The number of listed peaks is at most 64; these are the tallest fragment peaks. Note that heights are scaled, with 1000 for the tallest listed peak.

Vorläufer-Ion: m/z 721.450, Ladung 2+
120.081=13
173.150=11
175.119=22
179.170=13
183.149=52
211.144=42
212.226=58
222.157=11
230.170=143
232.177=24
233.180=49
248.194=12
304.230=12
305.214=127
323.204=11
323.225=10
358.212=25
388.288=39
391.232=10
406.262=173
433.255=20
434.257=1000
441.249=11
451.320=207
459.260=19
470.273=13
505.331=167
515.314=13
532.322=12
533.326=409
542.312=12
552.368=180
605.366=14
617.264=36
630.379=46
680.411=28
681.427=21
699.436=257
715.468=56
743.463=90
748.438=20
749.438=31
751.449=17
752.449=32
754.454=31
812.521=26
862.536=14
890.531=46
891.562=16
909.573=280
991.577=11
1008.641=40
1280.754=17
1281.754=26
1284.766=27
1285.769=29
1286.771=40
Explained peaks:
434.257	b1
533.326	b2
909.573	y5
699.436	y3
451.320	y1
552.368	y2
406.262	a1
505.331	a2
305.214	tag ion
743.463	b4
715.468	a4
183.149	int(PI-CO)
630.379	b3
890.531	b5
211.144	int(PI)
1008.641	y6
812.521	y4
358.212	int(PIF)
681.427	y3-H2O
459.260	int(PIFT)
891.562	y5-H2O
862.536	a5
515.314	b2-H2O
120.081	imm(F)
991.577	b6
Peptide call: (tmtpro)-EVPIFTK(tmtpro)
Chance of being right: 0.99
Modified residues: a TMTpro tag on the N-terminus and a TMTpro tag on K7
Explained intensity: 80%
Bonds covered: 6 of 6
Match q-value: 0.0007
Protein's organism: Rattus norvegicus
Measured neutral mass: 1440.885 Da
Order taken from the database: none

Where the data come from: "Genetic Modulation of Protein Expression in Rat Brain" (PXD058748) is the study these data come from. Organism: Rattus norvegicus. Experimental condition: material: whole brain. Protein cleavage by trypsin. Fragmentation by HCD; spectra measured on Orbitrap Fusion.